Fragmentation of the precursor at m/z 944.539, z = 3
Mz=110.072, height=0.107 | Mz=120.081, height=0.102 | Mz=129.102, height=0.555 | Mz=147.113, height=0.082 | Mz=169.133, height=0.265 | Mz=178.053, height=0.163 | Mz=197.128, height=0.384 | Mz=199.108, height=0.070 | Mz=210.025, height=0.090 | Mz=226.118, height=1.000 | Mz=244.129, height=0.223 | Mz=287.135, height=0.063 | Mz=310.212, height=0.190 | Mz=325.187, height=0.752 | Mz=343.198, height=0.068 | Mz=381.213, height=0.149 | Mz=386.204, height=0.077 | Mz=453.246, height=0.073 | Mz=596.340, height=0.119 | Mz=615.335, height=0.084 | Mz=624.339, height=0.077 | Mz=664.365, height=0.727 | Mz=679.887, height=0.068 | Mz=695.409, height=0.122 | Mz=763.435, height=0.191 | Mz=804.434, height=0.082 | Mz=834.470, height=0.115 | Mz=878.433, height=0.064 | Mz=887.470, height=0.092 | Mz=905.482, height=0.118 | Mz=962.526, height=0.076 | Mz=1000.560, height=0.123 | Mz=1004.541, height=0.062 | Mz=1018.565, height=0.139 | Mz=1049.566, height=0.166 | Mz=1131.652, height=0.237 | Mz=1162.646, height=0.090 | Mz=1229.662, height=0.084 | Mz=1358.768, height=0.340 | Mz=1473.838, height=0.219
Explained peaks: 147.11 = y1, 381.21 = y3, 664.37 = y6, 763.44 = y7, 834.47 = y8, 962.53 = y9, 1049.57 = y10, 1162.65 = y11, 1358.77 = y13, 679.89 = y13++, 244.13 = b2, 343.20 = b3, 624.34 = b13++, 1473.84 = b15, 226.12 = b2-H2O, 325.19 = b3-H2O, 1229.66 = b13-H2O, 615.34 = b13-H2O++, 129.10 = a1, 169.13 = internal VP-CO, 197.13 = internal VP, 287.14 = internal SQA, 310.21 = internal PVI, 386.20 = internal SQAV, 596.34 = internal PVISQA, 110.07 = H immonium, 120.08 = F immonium
Proposed sequence: [Carbamidomethyl]-VSVPVIGGHSGVTIIPVISQAVPSVSFK, 40%

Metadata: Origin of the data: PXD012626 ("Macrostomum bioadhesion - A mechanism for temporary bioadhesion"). The sample was obtained from Macrostomum lignano. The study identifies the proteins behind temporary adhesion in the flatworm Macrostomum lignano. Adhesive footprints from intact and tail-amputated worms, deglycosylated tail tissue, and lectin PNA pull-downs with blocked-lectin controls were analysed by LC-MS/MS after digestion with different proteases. Experimental condition: strain: DV1; material: adhesive footprints. The protein sample was treated with trypsin for digestion. Mass spectrometer: Q Exactive. Fragmentation method: HCD.